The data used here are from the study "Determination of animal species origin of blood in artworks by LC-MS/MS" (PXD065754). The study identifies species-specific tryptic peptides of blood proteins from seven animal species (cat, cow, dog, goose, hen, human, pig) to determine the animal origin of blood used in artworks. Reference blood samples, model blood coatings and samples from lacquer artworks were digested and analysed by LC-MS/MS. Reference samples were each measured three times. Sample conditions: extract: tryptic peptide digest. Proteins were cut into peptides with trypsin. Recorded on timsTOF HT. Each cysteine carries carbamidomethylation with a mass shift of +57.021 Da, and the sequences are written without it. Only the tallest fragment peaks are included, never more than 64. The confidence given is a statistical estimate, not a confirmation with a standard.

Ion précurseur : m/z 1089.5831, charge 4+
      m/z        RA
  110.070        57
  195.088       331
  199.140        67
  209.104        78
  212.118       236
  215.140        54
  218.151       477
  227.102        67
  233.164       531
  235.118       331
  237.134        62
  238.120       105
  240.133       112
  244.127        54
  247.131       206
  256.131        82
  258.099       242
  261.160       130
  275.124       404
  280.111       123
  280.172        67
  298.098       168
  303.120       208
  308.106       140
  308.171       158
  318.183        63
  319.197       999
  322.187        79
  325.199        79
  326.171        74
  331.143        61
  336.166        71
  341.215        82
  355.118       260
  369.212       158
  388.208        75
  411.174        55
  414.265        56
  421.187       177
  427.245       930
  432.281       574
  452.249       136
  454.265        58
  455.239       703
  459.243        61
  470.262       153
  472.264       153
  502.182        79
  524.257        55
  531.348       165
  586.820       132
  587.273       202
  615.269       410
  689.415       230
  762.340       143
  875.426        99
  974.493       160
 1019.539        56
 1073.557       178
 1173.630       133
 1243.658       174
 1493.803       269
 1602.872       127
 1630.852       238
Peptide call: FLGHCFLVVVAIHHPSALTPEVHASLDKFLCAVGTVLTAK
Conf.: 0.90
Could also be: none
Mass error: -2.1 ppm | Backbone bonds with an ion: 18 of 39 | Neutral mass: 4354.303 Da | Stretches of unproven order: F1-L2, I12-H13, P15-L30, C31-V33, G34-T35, A39-K40
Annotated peaks: 110.070 [immonium H]; 195.088 [internal GH]; 209.104 [internal HA]; 215.140 [internal LT]; 218.151 [y2]; 227.102 [internal PE]; 233.164 [a2]; 235.118 [internal HP]; 237.134 [internal VH]; 238.120 [internal PSA-H2O]; 244.127 [internal DK]; 247.131 [internal HH-CO]; 256.131 [internal PSA]; 261.160 [b2]; 275.124 [internal HH]; 280.111 [internal CF-CO]; 298.098 [internal HC]; 308.106 [internal CF]; 308.171 [internal LGH]; 318.183 [b3]; 319.197 [y3]; 322.187 [internal AIH]; 326.171 [internal PEV]; 331.143 [internal CAV]; 355.118 [internal GHC]; 369.212 [internal PSAL]; 388.208 [internal IHH]; 414.265 [y4-H2O]; 421.187 [internal CFL]; 427.245 [a4]; 432.281 [y4]; 455.239 [b4]; 459.243 [internal AIHH]; 470.262 [internal PSALT]; 502.182 [internal GHCF]; 531.348 [y5]; 586.820 [b10^2]; 587.273 [a5]; 615.269 [b5]; 689.415 [y7]; 762.340 [b6]; 875.426 [b7]; 974.493 [b8]; 1019.539 [y10]; 1073.557 [b9]; 1243.658 [b11]; 1493.803 [b13]; 1602.872 [a14]; 1630.852 [b14]